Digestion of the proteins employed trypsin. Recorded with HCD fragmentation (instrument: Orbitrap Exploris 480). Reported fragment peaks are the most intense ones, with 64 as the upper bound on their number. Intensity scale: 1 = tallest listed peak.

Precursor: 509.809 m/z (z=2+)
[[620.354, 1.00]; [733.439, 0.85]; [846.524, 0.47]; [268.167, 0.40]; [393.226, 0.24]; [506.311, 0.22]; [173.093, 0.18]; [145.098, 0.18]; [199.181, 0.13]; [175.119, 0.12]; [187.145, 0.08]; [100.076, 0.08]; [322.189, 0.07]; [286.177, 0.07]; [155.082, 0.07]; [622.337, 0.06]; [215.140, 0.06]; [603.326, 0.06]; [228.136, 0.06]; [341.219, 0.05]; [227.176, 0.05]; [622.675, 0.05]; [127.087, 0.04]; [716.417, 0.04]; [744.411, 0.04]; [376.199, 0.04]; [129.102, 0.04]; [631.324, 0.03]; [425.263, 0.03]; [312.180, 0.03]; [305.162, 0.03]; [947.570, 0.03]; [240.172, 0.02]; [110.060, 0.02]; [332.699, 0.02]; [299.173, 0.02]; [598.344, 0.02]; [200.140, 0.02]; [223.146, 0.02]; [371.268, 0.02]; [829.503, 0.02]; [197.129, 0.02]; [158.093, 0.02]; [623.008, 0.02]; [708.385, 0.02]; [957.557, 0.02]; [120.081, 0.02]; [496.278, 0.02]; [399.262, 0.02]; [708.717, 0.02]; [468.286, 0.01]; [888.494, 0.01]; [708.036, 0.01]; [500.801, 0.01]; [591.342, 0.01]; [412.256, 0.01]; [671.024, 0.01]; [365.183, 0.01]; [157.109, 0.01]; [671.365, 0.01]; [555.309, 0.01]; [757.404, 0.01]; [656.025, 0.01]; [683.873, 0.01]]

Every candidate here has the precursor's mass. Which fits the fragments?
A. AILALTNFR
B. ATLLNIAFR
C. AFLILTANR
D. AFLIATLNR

Answer: B
Per candidate, the matched b and y ions number 3 for A, 11 for B, 2 for C and 2 for D.

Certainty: 99%
Peak labels: 120.081: imm(F), 145.098: a2, 155.082: b2-18, 157.109: y1-18, 158.093: y1-17, 173.093: b2, 175.119: y1, 187.145: internal TL-28, 197.129: internal TL-18, 199.181: internal LL-28, 200.140: internal LN-28, 215.140: internal TL, 227.176: internal LL, 228.136: internal LN, 268.167: b3-18, 286.177: b3, 299.173: internal NIA, 305.162: y2-17, 322.189: y2, 341.219: internal LLN, 371.268: a4, 376.199: y3-17, 393.226: y3, 399.262: b4, 412.256: internal LNIA, 496.278: b5-17, 500.801: precursor-18(2+), 506.311: y4, 603.326: y5-17, 620.354: y5, 716.417: y6-17, 733.439: y6, 829.503: y7-17, 846.524: y7, 947.570: y8